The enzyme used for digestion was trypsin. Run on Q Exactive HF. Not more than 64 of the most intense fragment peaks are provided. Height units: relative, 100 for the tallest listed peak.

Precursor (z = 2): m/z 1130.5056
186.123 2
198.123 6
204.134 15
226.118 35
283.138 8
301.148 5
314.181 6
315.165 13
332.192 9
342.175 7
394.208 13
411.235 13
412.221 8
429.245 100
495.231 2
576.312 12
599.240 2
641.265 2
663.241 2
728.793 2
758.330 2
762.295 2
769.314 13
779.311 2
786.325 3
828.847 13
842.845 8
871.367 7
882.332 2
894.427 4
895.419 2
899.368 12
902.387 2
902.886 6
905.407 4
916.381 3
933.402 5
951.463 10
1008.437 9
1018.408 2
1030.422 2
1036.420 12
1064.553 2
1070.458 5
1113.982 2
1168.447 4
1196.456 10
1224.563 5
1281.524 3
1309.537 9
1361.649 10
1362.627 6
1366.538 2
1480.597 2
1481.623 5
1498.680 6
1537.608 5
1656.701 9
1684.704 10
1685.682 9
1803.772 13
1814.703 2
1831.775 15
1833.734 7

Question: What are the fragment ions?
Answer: 204.134 y2; 332.192 y3; 429.245 y4; 576.312 y5; 951.463 y10; 1064.553 y11; 1224.563 y12; 1361.649 y13; 1498.680 y14; 762.295 b7; 899.368 b8; 1036.420 b9; 1196.456 b10; 1309.537 b11; 1366.538 b12; 1480.597 b14; 1537.608 b15; 769.314 b15²⁺; 1684.704 b16; 842.845 b16²⁺; 1831.775 b17; 916.381 b17²⁺; 186.123 y2-H2O; 314.181 y3-H2O; 315.165 y3-NH3; 411.235 y4-H2O; 412.221 y4-NH3; 882.332 b8-NH3; 1018.408 b9-H2O; 1814.703 b17-NH3; 871.367 a8; 1656.701 a16; 1803.772 a17; 198.123 internal PQ-CO; 226.118 internal PQ; 283.138 internal PQG

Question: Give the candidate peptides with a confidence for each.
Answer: VTGC[Carbamidomethyl]NTEHHC[Carbamidomethyl]IGGGGFFPQGK [high, 99%]